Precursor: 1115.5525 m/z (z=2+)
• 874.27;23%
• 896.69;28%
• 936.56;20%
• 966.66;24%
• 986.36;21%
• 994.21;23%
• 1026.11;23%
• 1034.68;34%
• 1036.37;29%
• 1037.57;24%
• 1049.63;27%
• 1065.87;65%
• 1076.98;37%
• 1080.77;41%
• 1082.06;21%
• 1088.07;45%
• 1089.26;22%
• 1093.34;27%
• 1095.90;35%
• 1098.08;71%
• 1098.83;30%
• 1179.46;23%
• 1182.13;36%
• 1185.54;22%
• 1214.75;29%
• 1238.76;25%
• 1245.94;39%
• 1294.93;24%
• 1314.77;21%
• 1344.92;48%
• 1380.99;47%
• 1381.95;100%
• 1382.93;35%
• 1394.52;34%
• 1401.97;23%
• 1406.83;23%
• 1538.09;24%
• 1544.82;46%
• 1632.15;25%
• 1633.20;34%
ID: EALGEVSYGAGFIELFAEEAK
Estimated confidence: fairly confident, 90%
Mods: none
Molecular formula: C102H152N22O34
Monoisotopic mass: 2229.0841 Da
Explained intensity: 23%
Bond coverage: 6 of 20
Identified fragments:
936.56 y8
1034.68 b11
1049.63 y9
1294.93 b13
1381.95 y13
1382.93 y13 13C
1544.82 y14
1632.15 y15

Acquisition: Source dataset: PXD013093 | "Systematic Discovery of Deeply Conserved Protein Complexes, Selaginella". The sample was sourced from Selaginella moellendorffii. The sample: run type: fraction series; material: green tissue; extract: native protein extract, size exclusion chromatography; fraction: SEC fraction 33. Digestion of the proteins employed trypsin. Instrument used: Orbitrap Fusion Lumos. Fragments were measured at unit resolution, so match them within 0.5 m/z.